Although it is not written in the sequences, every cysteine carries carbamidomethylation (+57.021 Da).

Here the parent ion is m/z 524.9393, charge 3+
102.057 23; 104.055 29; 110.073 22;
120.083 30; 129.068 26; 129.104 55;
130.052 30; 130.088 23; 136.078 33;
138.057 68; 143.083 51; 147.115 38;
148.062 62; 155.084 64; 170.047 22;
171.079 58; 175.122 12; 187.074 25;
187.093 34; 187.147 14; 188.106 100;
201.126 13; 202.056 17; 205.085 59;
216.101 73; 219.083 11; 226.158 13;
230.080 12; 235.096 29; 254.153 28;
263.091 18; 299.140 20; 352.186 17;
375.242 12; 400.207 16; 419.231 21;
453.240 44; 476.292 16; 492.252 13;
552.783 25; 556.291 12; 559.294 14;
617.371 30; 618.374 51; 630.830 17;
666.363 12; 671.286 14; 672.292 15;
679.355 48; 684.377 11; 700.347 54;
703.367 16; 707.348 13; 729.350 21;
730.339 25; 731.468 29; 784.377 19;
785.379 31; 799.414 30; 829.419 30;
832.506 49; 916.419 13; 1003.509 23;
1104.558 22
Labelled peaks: y1 (147.115), y5 (419.231), y6 (556.291), y8 (700.347), y9 (799.414), y11 (1003.509), y12 (1104.558), y12(2+) (552.783), y14(2+) (630.830), y15(2+) (679.355), y15(3+) (453.240), b2 (216.101), y1-18 (129.104), y1-17 (130.088), a2 (188.106), int(PGV) (254.153), int(PGVTGF) (559.294), imm(H) (110.073), imm(F) (120.083)
Interpretation: NTPGVTGFVGSHGAGSK - high
Molecular formula: C67H105N21O23
Theoretical neutral mass: 1571.7692 Da
Precursor error: +17.1 ppm
Share of listed intensity explained: 36%
Cleavages seen: 9 of 16
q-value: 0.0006
Stretches of unproven order: N1-T2, G4-V5, G7-F8, G10-S11, G13-S16

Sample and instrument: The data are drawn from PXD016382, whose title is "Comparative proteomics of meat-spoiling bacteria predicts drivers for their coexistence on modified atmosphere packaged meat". Conditions of this sample: material: bacterial cells; medium: meat simulation medium; time: exponential growth phase. Proteins were cut into peptides with trypsin. Peptides were fragmented with HCD and the spectra were recorded on Q Exactive HF-X.